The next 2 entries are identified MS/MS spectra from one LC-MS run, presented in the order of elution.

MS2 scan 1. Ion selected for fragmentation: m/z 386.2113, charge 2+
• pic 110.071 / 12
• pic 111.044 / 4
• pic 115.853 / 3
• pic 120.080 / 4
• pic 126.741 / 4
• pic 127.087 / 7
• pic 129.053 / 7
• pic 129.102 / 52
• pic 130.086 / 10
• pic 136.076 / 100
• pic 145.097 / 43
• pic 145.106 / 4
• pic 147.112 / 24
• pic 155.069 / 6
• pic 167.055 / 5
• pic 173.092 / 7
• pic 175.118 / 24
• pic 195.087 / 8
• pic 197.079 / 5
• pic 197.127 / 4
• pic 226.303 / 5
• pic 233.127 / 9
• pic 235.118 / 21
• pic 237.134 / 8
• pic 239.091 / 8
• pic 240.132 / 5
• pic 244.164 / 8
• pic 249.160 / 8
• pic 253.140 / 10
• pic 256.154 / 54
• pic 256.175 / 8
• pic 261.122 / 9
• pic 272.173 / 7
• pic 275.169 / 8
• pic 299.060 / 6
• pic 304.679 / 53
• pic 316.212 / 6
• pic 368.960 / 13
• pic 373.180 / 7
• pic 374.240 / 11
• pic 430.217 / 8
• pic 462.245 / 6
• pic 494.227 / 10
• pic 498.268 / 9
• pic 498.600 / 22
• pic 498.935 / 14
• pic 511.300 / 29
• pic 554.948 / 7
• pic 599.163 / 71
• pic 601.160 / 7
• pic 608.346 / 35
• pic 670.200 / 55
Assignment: YPHVQK, probability 95%
Monoisotopic mass: 770.4075 Da | Error: +0.7 ppm | Share of listed intensity explained: 51% | Bonds covered: 5 of 5
Fragment annotation:
• pic 110.071 / 12 "imm H"
• pic 111.044 / 4 "?"
• pic 115.853 / 3 "?"
• pic 120.080 / 4 "?"
• pic 126.741 / 4 "?"
• pic 127.087 / 7 "?"
• pic 129.053 / 7 "?"
• pic 129.102 / 52 "y1-H2O"
• pic 130.086 / 10 "y1-NH3"
• pic 136.076 / 100 "imm Y"
• pic 145.097 / 43 "?"
• pic 145.106 / 4 "?"
• pic 147.112 / 24 "y1"
• pic 155.069 / 6 "?"
• pic 167.055 / 5 "?"
• pic 173.092 / 7 "?"
• pic 175.118 / 24 "?"
• pic 195.087 / 8 "?"
• pic 197.079 / 5 "?"
• pic 197.127 / 4 "?"
• pic 226.303 / 5 "?"
• pic 233.127 / 9 "a2"
• pic 235.118 / 21 "int PH"
• pic 237.134 / 8 "int HV"
• pic 239.091 / 8 "?"
• pic 240.132 / 5 "?"
• pic 244.164 / 8 "?"
• pic 249.160 / 8 "?"
• pic 253.140 / 10 "?"
• pic 256.154 / 54 "y4++"
• pic 256.175 / 8 "?"
• pic 261.122 / 9 "b2"
• pic 272.173 / 7 "?"
• pic 275.169 / 8 "y2"
• pic 299.060 / 6 "?"
• pic 304.679 / 53 "y5++"
• pic 316.212 / 6 "?"
• pic 368.960 / 13 "?"
• pic 373.180 / 7 "?"
• pic 374.240 / 11 "y3"
• pic 430.217 / 8 "?"
• pic 462.245 / 6 "int PHVQ"
• pic 494.227 / 10 "?"
• pic 498.268 / 9 "?"
• pic 498.600 / 22 "?"
• pic 498.935 / 14 "?"
• pic 511.300 / 29 "y4"
• pic 554.948 / 7 "?"
• pic 599.163 / 71 "?"
• pic 601.160 / 7 "?"
• pic 608.346 / 35 "y5"
• pic 670.200 / 55 "?"

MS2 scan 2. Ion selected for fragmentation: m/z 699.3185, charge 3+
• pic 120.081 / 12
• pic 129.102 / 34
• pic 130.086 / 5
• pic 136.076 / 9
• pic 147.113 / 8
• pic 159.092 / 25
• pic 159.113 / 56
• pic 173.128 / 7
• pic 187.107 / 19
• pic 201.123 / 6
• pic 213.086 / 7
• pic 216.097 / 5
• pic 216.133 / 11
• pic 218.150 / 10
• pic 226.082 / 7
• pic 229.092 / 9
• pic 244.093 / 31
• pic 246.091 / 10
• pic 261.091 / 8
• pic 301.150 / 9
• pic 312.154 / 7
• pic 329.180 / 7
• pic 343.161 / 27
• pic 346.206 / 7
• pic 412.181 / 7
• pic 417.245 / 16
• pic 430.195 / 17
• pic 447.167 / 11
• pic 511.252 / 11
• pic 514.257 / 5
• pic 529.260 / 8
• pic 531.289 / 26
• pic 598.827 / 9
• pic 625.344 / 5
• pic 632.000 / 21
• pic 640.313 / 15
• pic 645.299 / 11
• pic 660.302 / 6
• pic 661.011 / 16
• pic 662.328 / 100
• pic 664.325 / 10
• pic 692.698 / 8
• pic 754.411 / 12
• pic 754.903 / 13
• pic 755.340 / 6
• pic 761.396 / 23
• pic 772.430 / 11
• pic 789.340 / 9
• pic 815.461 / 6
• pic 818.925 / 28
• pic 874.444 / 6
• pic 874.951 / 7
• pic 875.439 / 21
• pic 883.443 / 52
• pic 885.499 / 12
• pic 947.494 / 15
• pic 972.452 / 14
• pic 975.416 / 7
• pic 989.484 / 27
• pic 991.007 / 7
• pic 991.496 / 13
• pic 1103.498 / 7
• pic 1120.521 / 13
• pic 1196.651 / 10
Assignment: SVNEVMEWMNNVMNAQAK picked at isotope +1, probability 90%
Monoisotopic mass: 2093.9333 Da | Share of listed intensity explained: 65% | Bonds covered: 16 of 17
Fragment annotation:
• pic 120.081 / 12 "?"
• pic 129.102 / 34 "y1-H2O"
• pic 130.086 / 5 "y1-NH3"
• pic 136.076 / 9 "?"
• pic 147.113 / 8 "y1"
• pic 159.092 / 25 "imm W"
• pic 159.113 / 56 "a2"
• pic 173.128 / 7 "?"
• pic 187.107 / 19 "b2"
• pic 201.123 / 6 "y2-NH3"
• pic 213.086 / 7 "?"
• pic 216.097 / 5 "int NE-CO"
• pic 216.133 / 11 "?"
• pic 218.150 / 10 "y2"
• pic 226.082 / 7 "int NE-H2O"
• pic 229.092 / 9 "int NN"
• pic 244.093 / 31 "int NE"
• pic 246.091 / 10 "int MN"
• pic 261.091 / 8 "int ME"
• pic 301.150 / 9 "b3"
• pic 312.154 / 7 "?"
• pic 329.180 / 7 "y3-NH3"
• pic 343.161 / 27 "int VNE"
• pic 346.206 / 7 "y3"
• pic 412.181 / 7 "b4-H2O"
• pic 417.245 / 16 "y4"
• pic 430.195 / 17 "b4"
• pic 447.167 / 11 "int MEW"
• pic 511.252 / 11 "b5-H2O"
• pic 514.257 / 5 "y5-NH3"
• pic 529.260 / 8 "b5"
• pic 531.289 / 26 "y5"
• pic 598.827 / 9 "?"
• pic 625.344 / 5 "?"
• pic 632.000 / 21 "?"
• pic 640.313 / 15 "?"
• pic 645.299 / 11 "y6-NH3"
• pic 660.302 / 6 "b6"
• pic 661.011 / 16 "?"
• pic 662.328 / 100 "y6"
• pic 664.325 / 10 "?"
• pic 692.698 / 8 "?"
• pic 754.411 / 12 "?"
• pic 754.903 / 13 "?"
• pic 755.340 / 6 "?"
• pic 761.396 / 23 "y7"
• pic 772.430 / 11 "?"
• pic 789.340 / 9 "b7"
• pic 815.461 / 6 "?"
• pic 818.925 / 28 "?"
• pic 874.444 / 6 "?"
• pic 874.951 / 7 "?"
• pic 875.439 / 21 "y8"
• pic 883.443 / 52 "?"
• pic 885.499 / 12 "?"
• pic 947.494 / 15 "?"
• pic 972.452 / 14 "y9-NH3"
• pic 975.416 / 7 "b8"
• pic 989.484 / 27 "y9"
• pic 991.007 / 7 "?"
• pic 991.496 / 13 "?"
• pic 1103.498 / 7 "y10-NH3"
• pic 1120.521 / 13 "y10"
• pic 1196.651 / 10 "?"

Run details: The sample is from Homo sapiens. The digesting enzyme was trypsin. Fragmentation: HCD.